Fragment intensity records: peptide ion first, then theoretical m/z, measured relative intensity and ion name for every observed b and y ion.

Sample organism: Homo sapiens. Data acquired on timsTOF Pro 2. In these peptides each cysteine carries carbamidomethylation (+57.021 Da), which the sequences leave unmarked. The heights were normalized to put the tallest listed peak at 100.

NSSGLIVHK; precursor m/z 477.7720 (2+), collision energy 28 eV
284.172 66 y(2)
383.240 55 y(3)
496.324 43 y(4)
609.408 100 y(5)
666.430 89 y(6)
753.462 23 y(7)
840.494 49 y(8)

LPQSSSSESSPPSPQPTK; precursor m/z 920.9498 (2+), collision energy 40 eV
513.267 48 b(5)
687.331 25 b(7)
816.373 100 b(8)
851.462 52 y(8)
903.405 77 b(9)
990.437 79 b(10)
1087.490 46 b(11)

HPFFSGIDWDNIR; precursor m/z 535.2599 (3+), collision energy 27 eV
235.119 24 b(2)
288.203 35 y(2)
402.246 24 y(3)
409.693 31 y(6)++
517.273 100 y(4)
529.256 23 b(4)
616.288 8 b(5)
673.309 34 b(6)
703.352 33 y(5)
786.393 14 b(7)
818.379 19 y(6)
901.420 12 b(8)